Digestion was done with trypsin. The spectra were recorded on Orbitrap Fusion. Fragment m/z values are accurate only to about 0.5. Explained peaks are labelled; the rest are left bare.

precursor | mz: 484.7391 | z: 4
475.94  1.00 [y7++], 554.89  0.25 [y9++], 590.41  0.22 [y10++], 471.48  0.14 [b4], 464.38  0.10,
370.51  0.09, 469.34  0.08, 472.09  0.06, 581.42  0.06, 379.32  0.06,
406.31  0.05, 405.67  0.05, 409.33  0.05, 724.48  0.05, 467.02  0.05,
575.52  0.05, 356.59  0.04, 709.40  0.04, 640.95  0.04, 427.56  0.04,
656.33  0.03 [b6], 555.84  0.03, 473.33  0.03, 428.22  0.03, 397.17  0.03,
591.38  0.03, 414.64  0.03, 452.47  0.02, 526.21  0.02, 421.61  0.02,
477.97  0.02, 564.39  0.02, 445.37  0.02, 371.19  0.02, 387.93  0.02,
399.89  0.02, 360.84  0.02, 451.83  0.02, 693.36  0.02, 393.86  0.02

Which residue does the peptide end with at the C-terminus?
Arginine, written R.

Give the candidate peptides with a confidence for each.
GHYLNATAGTTEEM(ox)LRR, very high, 99%

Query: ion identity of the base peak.
At m/z 475.94: y7++, corresponding to the last 7 residues (TEEMLRR), charge 2+.

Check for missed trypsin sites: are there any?
1, on the C-terminal side of R16.